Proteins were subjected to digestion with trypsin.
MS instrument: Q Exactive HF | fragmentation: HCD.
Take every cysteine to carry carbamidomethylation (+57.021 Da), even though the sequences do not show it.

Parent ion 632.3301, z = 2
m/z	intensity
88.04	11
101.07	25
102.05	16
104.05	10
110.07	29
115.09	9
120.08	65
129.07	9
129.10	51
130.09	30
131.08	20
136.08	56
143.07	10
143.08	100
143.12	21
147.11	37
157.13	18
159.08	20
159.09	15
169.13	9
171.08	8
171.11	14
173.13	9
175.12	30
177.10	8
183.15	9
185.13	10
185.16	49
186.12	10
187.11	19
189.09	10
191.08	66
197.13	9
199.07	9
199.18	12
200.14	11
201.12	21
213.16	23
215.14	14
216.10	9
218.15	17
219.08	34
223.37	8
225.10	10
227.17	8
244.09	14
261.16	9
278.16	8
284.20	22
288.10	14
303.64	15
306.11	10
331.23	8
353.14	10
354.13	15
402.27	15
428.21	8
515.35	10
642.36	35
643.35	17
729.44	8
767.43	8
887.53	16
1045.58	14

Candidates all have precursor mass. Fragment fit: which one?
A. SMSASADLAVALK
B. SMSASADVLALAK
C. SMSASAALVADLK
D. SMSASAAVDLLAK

Option B. Match counts for b and y ions: 7 for A, 10 for B, 6 for C and 8 for D.

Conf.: confident, 99%
Fragment assignments: 88.04 D immonium, 104.05 M immonium, 129.10 y1-18, 130.09 y1-17, 147.11 y1, 191.08 a2, 200.14 y2-18, 201.12 y2-17, 218.15 y2, 219.08 b2, 284.20 internal VLA, 288.10 b3-18, 306.11 b3, 331.23 y3, 402.27 y4, 515.35 y5, 729.44 y7, 887.53 y9, 1045.58 y11